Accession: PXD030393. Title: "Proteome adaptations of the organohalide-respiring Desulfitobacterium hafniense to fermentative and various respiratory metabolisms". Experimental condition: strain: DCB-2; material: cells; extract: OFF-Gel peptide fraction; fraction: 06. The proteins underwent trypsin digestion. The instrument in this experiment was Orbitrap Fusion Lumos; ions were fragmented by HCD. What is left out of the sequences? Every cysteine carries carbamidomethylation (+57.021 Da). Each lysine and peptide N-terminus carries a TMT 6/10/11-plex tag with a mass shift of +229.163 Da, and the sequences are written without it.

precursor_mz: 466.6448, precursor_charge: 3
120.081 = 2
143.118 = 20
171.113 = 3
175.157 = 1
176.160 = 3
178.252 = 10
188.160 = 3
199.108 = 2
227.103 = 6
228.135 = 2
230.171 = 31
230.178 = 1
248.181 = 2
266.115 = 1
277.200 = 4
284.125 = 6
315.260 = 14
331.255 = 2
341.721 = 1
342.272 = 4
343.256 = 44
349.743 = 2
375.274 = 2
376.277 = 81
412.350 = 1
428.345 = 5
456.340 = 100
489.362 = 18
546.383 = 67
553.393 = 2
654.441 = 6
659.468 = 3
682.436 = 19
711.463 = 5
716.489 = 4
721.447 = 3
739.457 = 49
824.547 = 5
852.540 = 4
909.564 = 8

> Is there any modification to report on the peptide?
Modifications to report: none.

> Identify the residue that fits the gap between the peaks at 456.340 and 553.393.
The spacing of 97.053 matches proline (P), whose residue mass is 97.053.

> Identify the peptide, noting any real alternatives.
{"ILPEGLGIK": 0.99}

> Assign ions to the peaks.
143.118 -> GL-CO internal | 171.113 -> GL internal | 199.108 -> PE-CO internal | 227.103 -> PE internal | 228.135 -> GLG internal | 230.171 -> whole tag | 266.115 -> PEG-H2O internal | 284.125 -> PEG internal | 315.260 -> a1 | 343.256 -> b1 | 376.277 -> y1 | 428.345 -> a2 | 456.340 -> b2 | 489.362 -> y2 | 546.383 -> y3 | 553.393 -> b3 | 654.441 -> a4 | 659.468 -> y4 | 682.436 -> b4 | 711.463 -> a5 | 716.489 -> y5 | 721.447 -> b5-H2O | 739.457 -> b5 | 824.547 -> a6 | 852.540 -> b6 | 909.564 -> b7

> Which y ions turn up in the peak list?
y1, y2, y3, y4 and y5.

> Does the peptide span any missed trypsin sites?
None were missed.

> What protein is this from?
Phosphoribosylformylglycinamidine cyclo-ligase (purM, B8FP03), residues 256 to 264.

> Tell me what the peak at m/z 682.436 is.
The peak at m/z 682.436 comes from b4, that is, the first 4 residues (ILPE), charge 1+.